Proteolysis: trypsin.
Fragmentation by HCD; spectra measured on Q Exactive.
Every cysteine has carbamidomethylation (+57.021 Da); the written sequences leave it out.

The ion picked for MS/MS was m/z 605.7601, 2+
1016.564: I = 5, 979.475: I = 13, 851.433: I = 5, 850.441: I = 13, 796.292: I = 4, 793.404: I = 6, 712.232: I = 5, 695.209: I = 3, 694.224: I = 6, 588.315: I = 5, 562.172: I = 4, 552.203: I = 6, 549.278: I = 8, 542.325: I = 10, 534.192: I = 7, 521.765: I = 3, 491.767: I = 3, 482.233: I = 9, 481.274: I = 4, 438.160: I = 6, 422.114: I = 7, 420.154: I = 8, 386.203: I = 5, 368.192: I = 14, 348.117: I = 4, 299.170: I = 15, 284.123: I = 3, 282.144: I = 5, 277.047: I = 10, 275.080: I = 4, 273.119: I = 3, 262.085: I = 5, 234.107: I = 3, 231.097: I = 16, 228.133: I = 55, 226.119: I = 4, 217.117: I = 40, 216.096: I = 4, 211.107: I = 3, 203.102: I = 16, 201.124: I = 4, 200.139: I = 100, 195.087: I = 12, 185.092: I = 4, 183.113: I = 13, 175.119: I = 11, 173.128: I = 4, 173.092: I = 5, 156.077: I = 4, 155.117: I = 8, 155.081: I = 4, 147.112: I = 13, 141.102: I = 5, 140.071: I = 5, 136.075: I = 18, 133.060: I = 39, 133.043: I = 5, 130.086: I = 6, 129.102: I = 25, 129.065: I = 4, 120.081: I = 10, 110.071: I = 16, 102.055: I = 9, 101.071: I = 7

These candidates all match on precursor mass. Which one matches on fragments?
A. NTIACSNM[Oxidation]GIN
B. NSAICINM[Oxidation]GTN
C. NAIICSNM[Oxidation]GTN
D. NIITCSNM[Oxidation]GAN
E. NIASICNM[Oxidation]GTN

The answer is E.

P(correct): 0.99
Assigned peaks: 133.043: immonium C(cam), 133.060: y1, 173.128: internal SI-CO, 183.113: internal SI-H2O, 200.139: a2, 201.124: internal SI, 211.107: b2-NH3, 216.096: y2-H2O, 228.133: b2, 234.107: y2, 262.085: internal NM[Oxidation], 273.119: y3-H2O, 275.080: internal CN, 282.144: b3-NH3, 299.170: b3, 368.192: b4-H2O, 386.203: b4, 420.154: y4-H2O, 422.114: internal CNM[Oxidation], 438.160: y4, 481.274: b5-H2O, 534.192: y5-H2O, 552.203: y5, 694.224: y6-H2O, 695.209: y6-NH3, 712.232: y6